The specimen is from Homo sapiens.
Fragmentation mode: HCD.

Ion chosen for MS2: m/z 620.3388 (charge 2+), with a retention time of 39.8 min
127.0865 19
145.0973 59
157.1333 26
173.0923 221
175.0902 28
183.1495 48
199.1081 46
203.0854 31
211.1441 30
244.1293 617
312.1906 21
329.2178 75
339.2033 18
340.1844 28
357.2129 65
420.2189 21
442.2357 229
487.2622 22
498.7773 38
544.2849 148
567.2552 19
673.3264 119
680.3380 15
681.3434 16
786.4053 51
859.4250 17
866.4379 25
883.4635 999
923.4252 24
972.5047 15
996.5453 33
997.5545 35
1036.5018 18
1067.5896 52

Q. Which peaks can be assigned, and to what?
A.
  145.10 a2
  173.09 b2
  183.15 int(LP-CO)
  199.11 int(PT)
  211.14 int(LP)
  244.13 b3
  329.22 a4
  339.20 b4-H2O
  340.18 int(PLE)
  357.21 b4
  442.24 y9++
  487.26 y5
  498.78 y10++
  544.28 y6
  673.33 y7
  786.41 y8
  866.44 y9-NH3
  883.46 y9
  996.55 y10
  997.55 y10 iso1
  1067.59 y11

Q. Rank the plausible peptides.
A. TAALPLEGGPTGR
Posterior probability: 0.99
Close rivals: none close

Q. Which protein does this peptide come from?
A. Cortistatin (CORT, O00230), residues 18 to 30.